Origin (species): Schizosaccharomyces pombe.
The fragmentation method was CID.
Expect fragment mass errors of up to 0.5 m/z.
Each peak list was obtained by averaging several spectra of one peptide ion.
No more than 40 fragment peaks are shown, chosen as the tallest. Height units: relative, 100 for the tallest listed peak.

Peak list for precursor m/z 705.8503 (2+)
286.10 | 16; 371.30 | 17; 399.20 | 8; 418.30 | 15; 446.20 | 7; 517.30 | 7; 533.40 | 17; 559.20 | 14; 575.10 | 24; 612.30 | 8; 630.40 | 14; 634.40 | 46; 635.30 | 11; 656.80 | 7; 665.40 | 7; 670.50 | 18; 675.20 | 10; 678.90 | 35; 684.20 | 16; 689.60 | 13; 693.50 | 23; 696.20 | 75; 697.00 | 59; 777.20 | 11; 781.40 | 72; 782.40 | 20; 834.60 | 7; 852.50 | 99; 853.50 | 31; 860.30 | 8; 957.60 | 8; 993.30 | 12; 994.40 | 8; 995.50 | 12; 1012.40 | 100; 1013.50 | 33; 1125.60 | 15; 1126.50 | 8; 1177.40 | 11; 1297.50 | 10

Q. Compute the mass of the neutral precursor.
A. Mass (neutral) 1409.686 Da, computed as (m/z − 1.00728) × 2.

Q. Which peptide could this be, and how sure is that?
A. IGDLC(+57.02)AFTDALSK - 0.99

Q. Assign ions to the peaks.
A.
y(4)	418.30
y(5)	533.40
y(6)	634.40
y(7)	781.40
y(8)	852.50
y(9)	1012.40
y(10)	1125.60
y(12)	1297.50
b(3)	286.10
b(4)	399.20
b(5)	559.20
b(6)	630.40
b(7)	777.20
b(9)	993.30
b(11)	1177.40
y(8)-H2O	834.60
y(9)-NH3	995.50
b(6)-H2O	612.30
b(8)-H2O	860.30
a(4)	371.30
y(6) M+1	635.30
y(7) M+1	782.40
y(8) M+1	853.50
b(9) M+1	994.40
y(9) M+1	1013.50
y(10) M+1	1126.50

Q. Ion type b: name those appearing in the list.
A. b3, b4, b5, b6, b7, b9 and b11.

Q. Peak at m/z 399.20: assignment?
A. m/z 399.20 is due to b(4), that is, the first 4 residues (IGDL), charge 1+.